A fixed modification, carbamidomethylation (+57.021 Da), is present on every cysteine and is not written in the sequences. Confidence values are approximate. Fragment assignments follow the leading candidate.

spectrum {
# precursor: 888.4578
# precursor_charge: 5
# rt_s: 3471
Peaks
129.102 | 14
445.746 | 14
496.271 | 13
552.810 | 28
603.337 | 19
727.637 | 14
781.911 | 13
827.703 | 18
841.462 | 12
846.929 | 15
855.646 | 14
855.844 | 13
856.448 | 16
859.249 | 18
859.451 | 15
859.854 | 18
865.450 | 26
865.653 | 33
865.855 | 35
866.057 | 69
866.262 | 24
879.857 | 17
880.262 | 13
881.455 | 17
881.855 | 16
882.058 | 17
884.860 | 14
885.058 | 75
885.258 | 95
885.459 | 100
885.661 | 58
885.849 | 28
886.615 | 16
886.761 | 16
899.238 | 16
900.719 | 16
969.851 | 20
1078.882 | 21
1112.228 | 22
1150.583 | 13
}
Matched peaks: 445.746 (b7(2+)) | 496.271 (b8(2+)) | 552.810 (b9(2+)) | 603.337 (b10(2+)) | 841.462 (y7) | 884.860 (precursor-H2O(5+)) | 885.058 (precursor-NH3(5+)) | 885.258 (precursor-NH3(5+) 13C) | 885.459 (precursor-NH3(5+) 13C2) | 885.661 (precursor-NH3(5+) 13C3) | 1112.228 (y30(3+))
ID: DKRFSKQTITSETIERKSVMTSSHKSESSSTITKKFGNF
Confidence: low, 60%
Could also be: other, low, 40%

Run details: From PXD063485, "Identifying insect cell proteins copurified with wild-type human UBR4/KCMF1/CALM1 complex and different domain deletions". Sample source (organism): Trichoplusia ni. Sample conditions: strain: High Five cells; material: purified recombinant human UBR4/KCMF1/CALM1 complex with copurified insect proteins; extract: HisTrap affinity and size-exclusion purification. The protease used was Asp-N. Which instrument and fragmentation? Orbitrap Exploris 480 and HCD.